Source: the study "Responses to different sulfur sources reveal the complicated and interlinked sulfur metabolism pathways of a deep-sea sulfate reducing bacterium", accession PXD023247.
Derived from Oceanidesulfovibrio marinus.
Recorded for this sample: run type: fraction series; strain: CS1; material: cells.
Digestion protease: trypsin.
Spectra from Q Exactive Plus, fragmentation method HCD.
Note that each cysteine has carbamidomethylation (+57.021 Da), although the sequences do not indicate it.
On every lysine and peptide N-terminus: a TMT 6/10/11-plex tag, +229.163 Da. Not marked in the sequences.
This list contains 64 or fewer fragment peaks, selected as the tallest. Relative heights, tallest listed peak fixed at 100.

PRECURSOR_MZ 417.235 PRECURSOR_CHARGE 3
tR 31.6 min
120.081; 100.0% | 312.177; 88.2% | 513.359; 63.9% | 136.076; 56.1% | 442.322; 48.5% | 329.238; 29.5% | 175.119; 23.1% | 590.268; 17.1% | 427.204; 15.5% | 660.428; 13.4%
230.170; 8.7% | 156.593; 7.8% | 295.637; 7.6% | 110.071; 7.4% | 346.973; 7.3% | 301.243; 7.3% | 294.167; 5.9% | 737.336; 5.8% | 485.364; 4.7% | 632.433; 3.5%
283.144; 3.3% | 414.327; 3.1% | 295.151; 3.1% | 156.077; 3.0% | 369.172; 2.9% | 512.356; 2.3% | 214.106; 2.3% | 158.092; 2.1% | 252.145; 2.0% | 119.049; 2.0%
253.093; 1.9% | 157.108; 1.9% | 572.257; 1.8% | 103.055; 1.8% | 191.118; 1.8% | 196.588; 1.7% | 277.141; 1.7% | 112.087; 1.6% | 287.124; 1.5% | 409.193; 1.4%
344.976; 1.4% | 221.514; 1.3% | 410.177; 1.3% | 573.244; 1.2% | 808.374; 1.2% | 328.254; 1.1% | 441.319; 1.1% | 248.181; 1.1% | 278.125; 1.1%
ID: VLAFYDHR (confident)
Monoisotopic mass: 1248.6818 Da | Bond coverage: 7 of 7 | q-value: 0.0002 | Precursor neutral mass: 1248.683 Da
Labelled peaks: 175.12: y1 | 312.18: y2 | 156.59: y2(2+) | 427.20: y3 | 214.11: y3(2+) | 590.27: y4 | 295.64: y4(2+) | 737.34: y5 | 369.17: y5(2+) | 808.37: y6 | 329.24: b1 | 442.32: b2 | 513.36: b3 | 660.43: b4 | 157.11: y1-H2O | 158.09: y1-NH3 | 294.17: y2-H2O | 295.15: y2-NH3 | 409.19: y3-H2O | 410.18: y3-NH3 | 572.26: y4-H2O | 573.24: y4-NH3 | 287.12: y4-NH3(2+) | 301.24: a1 | 414.33: a2 | 485.36: a3 | 632.43: a4 | 253.09: int DH | 110.07: immonium H | 112.09: immonium R-NH3 | 120.08: immonium F | 136.08: immonium Y | 230.17: cleaved tag